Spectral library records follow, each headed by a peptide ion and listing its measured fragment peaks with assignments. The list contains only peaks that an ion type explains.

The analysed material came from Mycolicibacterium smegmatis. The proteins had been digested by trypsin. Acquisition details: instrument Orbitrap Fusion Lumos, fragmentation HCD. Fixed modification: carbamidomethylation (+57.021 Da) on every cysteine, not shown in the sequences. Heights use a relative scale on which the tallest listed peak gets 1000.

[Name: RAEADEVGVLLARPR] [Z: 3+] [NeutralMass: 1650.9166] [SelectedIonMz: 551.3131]
No.;m/z;rel. int.;label
1;157.108;165;y1-H2O
2;175.118;185;y1
3;272.171;174;y2
4;363.241;316;y6++
5;414.694;222;b8++
6;441.285;210;y8++
7;482.279;356;y4-NH3
8;490.819;442;y9++
9;499.306;300;y4
10;545.635;793;precursor-NH3+++
11;545.967;1000;precursor-NH3+++ M+1
12;612.390;476;y5
13;648.371;163;y12++
14;672.290;827;b6
15;690.881;278;b13++
16;708.449;347;y6-NH3
17;725.472;265;y6
18;748.411;650;y14++
19;828.378;936;b8
20;927.446;700;b9
$$$$
ID confidence: 99%

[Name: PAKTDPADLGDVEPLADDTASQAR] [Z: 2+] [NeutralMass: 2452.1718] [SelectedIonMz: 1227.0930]
No.;m/z;rel. int.;label
1;169.096;82;b2
2;175.118;69;y1
3;200.138;92;internal AK
4;246.155;46;y2
5;284.122;125;internal DPA
6;297.191;264;b3
7;345.175;140;internal KTD
8;380.228;55;b4-H2O
9;397.208;42;internal PADL
10;398.238;165;b4
11;416.212;66;internal AKTD
12;461.244;62;y4
13;495.254;141;b5-H2O
14;512.232;27;internal PLADD
15;513.264;1000;b5
16;532.281;45;y5
17;569.254;93;internal PADLGD
18;613.282;24;internal PLADDT
19;628.291;60;y12-H2O++
20;633.329;493;y6
21;681.352;84;b7
22;748.355;441;y7
23;778.369;39;b8-H2O
24;796.380;404;b8
25;863.381;156;y8
26;891.453;42;b9-H2O
27;909.464;174;b9
28;934.419;204;y9
29;970.960;95;y19++
30;1047.501;45;y10
31;1063.503;32;b11-H2O
32;1081.511;211;b11
33;1143.045;145;y22++
34;1144.554;942;y11
35;1180.579;118;b12
36;1218.583;255;precursor-NH3++
37;1273.596;265;y12
38;1309.621;261;b13
39;1372.665;429;y13
40;1469.677;23;y14-H2O
41;1487.693;126;y14
42;1519.751;33;b15
43;1544.712;406;y15
44;1590.792;33;b16
45;1657.796;408;y16
46;1705.823;38;b17
47;1706.824;45;b17 M+1
48;1772.823;112;y17
49;1820.845;39;b18
50;1843.863;40;y18
51;1922.904;32;y19-H2O
52;1923.897;53;y19-NH3
53;1940.911;742;y19
$$$$
ID confidence: 99%

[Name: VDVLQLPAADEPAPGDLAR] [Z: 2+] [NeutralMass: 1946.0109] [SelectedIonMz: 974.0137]
No.;m/z;rel. int.;label
1;175.118;70;y1
2;187.106;56;a2
3;314.170;223;b3
4;328.185;107;internal DVL
5;341.217;99;internal VLQ
6;359.238;131;y3
7;427.253;115;b4
8;456.243;125;internal DVLQ
9;555.311;137;b5
10;628.339;146;y6
11;640.318;69;y13++
12;668.396;107;b6
13;796.429;335;y8
14;925.468;194;y9
15;1279.621;1000;y13
16;1392.712;142;y14
$$$$
ID confidence: 99%